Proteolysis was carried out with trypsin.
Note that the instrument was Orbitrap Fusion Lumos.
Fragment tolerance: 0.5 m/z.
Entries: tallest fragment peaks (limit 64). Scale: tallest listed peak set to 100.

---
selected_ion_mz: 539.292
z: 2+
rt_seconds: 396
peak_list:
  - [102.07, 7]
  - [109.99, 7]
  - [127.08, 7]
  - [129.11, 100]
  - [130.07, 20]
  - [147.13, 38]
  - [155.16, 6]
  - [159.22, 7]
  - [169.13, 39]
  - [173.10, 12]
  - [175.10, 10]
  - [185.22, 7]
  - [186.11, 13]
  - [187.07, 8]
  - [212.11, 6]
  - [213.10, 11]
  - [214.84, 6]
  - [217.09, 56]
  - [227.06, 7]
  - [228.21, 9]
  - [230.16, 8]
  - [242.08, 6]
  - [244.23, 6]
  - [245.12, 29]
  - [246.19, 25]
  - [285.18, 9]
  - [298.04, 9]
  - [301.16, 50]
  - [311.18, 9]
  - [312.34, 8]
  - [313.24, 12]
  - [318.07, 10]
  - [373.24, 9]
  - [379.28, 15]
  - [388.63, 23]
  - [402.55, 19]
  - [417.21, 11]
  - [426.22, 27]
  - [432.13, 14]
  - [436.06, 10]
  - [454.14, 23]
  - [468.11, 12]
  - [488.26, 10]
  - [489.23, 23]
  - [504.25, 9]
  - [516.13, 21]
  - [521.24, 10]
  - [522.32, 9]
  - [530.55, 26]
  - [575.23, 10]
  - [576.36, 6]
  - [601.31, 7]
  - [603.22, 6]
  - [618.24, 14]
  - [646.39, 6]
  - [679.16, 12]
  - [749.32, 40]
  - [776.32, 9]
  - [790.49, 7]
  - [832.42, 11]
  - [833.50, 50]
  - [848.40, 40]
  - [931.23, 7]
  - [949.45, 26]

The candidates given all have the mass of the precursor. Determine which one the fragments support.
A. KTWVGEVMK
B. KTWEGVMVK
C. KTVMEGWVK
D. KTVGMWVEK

Which one? C, KTVMEGWVK. b and y ions with a match: 5 for A, 8 for B, 13 for C and 6 for D.

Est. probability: 0.99
Annotated peaks: 129.11 -> y1-H2O, 147.13 -> y1, 159.22 -> Imm-W, 212.11 -> b2-H2O, 213.10 -> b2-NH3, 228.21 -> y2-H2O, 230.16 -> b2, 245.12 -> y4(2+), 246.19 -> y2, 301.16 -> a3, 311.18 -> b3-H2O, 432.13 -> y3, 489.23 -> y4, 530.55 -> precursor-H2O(2+), 601.31 -> y5-NH3, 618.24 -> y5, 646.39 -> b6, 749.32 -> y6, 832.42 -> b7, 848.40 -> y7, 949.45 -> y8